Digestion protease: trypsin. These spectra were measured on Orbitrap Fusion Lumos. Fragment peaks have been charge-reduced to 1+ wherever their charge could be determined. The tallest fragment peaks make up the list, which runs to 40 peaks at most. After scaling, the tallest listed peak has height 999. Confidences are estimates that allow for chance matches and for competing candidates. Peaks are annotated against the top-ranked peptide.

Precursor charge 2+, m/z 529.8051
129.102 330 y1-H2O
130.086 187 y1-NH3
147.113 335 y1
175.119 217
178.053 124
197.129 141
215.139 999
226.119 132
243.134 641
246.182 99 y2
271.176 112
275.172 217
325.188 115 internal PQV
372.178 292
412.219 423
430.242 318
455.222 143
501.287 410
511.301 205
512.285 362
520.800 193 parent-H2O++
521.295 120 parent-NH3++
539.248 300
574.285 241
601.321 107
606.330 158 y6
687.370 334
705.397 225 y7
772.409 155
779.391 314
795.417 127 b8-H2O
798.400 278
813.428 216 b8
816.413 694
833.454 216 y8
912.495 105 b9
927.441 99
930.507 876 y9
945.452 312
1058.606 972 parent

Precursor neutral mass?
The neutral mass is 1057.596 Da, from (m/z − 1.00728) × 2.

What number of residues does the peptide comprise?
Residues: 10.

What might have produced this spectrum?
KPQVMAGTVK (prob. 0.99)